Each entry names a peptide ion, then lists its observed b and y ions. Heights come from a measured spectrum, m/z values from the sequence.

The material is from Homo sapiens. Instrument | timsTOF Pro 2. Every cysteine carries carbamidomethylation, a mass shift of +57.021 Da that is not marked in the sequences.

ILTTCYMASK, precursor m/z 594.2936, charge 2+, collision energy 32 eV
305.182 → 33 "y(3)"
436.222 → 100 "y(4)"
599.286 → 23 "y(5)"
759.316 → 26 "y(6)"
860.364 → 25 "y(7)"
961.412 → 89 "y(8)"
1074.496 → 28 "y(9)"

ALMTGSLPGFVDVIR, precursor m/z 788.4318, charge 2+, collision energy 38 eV
288.203 → 45 "y(2)"
316.169 → 73 "b(3)"
387.271 → 39 "y(3)"
417.217 → 24 "b(4)"
474.238 → 23 "b(5)"
502.298 → 24 "y(4)"
561.270 → 24 "b(6)"
601.367 → 26 "y(5)"
674.354 → 55 "b(7)"
748.435 → 50 "y(6)"
805.457 → 77 "y(7)"
902.509 → 100 "y(8)"
1015.594 → 8 "y(9)"
1102.625 → 23 "y(10)"
1159.647 → 56 "y(11)"
1260.695 → 66 "y(12)"

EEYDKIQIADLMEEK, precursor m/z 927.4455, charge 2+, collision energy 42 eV
405.198 → 38 "y(3)"
422.156 → 100 "b(3)"
537.183 → 29 "b(4)"
649.323 → 70 "y(5)"
665.278 → 13 "b(5)"
764.349 → 16 "y(6)"
835.387 → 29 "y(7)"
948.471 → 38 "y(8)"
1076.529 → 46 "y(9)"
1189.613 → 27 "y(10)"
1432.735 → 13 "y(12)"